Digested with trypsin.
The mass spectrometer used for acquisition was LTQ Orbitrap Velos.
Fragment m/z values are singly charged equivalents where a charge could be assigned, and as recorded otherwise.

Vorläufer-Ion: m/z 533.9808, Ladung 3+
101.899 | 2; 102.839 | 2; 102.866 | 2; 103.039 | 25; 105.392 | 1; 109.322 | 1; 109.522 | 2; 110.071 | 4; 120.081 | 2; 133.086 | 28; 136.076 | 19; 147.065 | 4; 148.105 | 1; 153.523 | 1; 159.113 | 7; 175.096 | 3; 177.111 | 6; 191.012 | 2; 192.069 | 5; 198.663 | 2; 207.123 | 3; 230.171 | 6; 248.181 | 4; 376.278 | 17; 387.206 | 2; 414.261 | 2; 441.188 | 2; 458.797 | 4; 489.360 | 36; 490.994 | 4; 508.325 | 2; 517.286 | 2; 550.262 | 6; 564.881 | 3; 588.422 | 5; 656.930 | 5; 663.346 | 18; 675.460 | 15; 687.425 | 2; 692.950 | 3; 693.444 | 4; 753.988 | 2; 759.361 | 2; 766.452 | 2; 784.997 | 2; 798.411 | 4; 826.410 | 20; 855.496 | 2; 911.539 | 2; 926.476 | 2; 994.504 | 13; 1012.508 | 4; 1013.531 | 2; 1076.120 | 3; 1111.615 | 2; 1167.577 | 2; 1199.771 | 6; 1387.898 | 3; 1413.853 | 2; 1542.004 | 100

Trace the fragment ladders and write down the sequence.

A neutral mass of 1598.921 Da follows from the precursor at m/z 533.9808 with charge 3+.

y-ion ladder, read starting at the C-terminus, from H2O plus a proton (19.018):
y1 376.278: +357.260 = K(+229.16)
y2 489.360: +113.082 = L/I
y3 588.422: +99.062 = V
y4 675.460: +87.038 = S
MH+ exceeds the last y ion by 924.47, corresponding to a gap, not read here

b ions, from the N-terminus, starting at a proton (1.007):
b ion 550.262: +549.255 = a gap, not read here
b ion 663.346: +113.084 = L/I
b ion 826.410: +163.064 = Y
b ion 1012.508: +186.098 = a gap that could be W, or S + V
Delta (MH+ - H2O - last b): 569.41 = a gap, not read here

The complement of y 675.460 lies 99.07 from b 826.410: V

That gives [gap 549.255]LYVSVLK[TMT6plex]; these steps do not settle the rest. I and L are not distinguished.

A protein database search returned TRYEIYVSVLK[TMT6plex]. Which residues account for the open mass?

Gap 549.255 -> TRYE (549.255)
Peptide mass: 1598.923 Da (calculated).

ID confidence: 0.99
Ion assignments:
- immonium Y, 136.076
- whole tag, 230.171
- y1, 376.278
- y2, 489.360
- b4, 550.262
- y3, 588.422
- b5, 663.346
- y4, 675.460
- a6, 798.411
- b6, 826.410
- b8-H2O, 994.504
- b8, 1012.508